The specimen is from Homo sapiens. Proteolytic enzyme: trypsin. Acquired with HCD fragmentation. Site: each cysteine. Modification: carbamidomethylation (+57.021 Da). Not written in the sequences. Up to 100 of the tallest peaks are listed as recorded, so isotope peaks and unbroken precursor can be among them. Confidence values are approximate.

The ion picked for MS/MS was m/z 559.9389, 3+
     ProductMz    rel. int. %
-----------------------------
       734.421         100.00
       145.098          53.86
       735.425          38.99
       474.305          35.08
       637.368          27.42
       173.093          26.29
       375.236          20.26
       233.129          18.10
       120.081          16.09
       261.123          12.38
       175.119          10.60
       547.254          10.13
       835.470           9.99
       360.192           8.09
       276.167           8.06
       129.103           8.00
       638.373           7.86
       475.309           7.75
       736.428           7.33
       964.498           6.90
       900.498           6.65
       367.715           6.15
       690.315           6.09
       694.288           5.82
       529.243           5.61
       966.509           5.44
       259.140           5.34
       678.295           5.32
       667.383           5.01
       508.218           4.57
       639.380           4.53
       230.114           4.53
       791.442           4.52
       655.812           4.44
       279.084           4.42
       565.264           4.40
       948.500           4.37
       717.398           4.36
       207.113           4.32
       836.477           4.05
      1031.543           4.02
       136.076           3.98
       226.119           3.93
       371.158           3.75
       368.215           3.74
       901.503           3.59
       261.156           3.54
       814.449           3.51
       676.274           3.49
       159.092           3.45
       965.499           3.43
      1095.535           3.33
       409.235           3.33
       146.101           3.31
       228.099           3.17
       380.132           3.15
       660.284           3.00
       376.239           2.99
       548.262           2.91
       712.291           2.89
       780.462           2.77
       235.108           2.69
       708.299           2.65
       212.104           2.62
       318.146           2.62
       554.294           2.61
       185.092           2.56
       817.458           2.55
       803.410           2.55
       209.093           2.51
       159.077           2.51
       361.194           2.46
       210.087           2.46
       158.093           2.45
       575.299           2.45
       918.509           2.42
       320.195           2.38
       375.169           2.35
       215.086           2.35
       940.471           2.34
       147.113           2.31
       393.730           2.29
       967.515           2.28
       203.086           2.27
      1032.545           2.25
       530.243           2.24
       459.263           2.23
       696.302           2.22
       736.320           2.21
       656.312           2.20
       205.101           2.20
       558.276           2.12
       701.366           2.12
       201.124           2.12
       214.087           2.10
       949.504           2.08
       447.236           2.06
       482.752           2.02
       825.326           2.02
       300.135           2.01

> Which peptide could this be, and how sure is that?
TAGTSFM[Oxidation]MTPYVVTR (0.90) / TAGTSFMM[Oxidation]TPYVVTR (0.05)
Positional isomers that this scan does not fully resolve.

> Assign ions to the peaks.
175.119 y1; 276.167 y2; 375.236 y3; 474.305 y4; 637.368 y5; 734.421 y6; 367.715 y6²⁺; 835.470 y7; 966.509 y8; 173.093 b2; 230.114 b3; 565.264 b6; 158.093 y1-NH3; 259.140 y2-NH3; 717.398 y6-NH3; 817.458 y7-H2O; 409.235 y7-H2O²⁺; 948.500 y8-H2O; 1095.535 y9-H2O; 212.104 b3-H2O; 547.254 b6-H2O; 694.288 b7-H2O; 825.326 b8-H2O; 145.098 a2; 159.077 int GT; 201.124 int VT; 207.113 int SF-CO; 233.129 int PY-CO; 235.108 int SF; 261.123 int PY; 279.084 int M[Oxidation]M; 360.192 int PYV; 380.132 int M[Oxidation]MT; 459.263 int PYVV; 120.081 imm(F); 136.076 imm(Y); 146.101 a2 iso1; 361.194 int PYV iso1; 368.215 y6²⁺ iso1; 376.239 y3 iso1; 475.309 y4 iso1; 548.262 b6-H2O iso1; 638.373 y5 iso1; 639.380 y5 iso2; 735.425 y6 iso1; 736.428 y6 iso2; 836.477 y7 iso1; 949.504 y8-H2O iso1; 967.515 y8 iso1

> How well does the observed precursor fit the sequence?
The calculated value is m/z 559.9373, and the resulting error is +2.8 ppm.

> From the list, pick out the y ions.
y1, y2, y3, y4, y5, y6, y7 and y8.

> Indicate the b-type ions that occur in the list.
b2, b3 and b6.

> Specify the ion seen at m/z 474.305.
m/z 474.305 is y4: the last 4 residues (VVTR), charge 1+.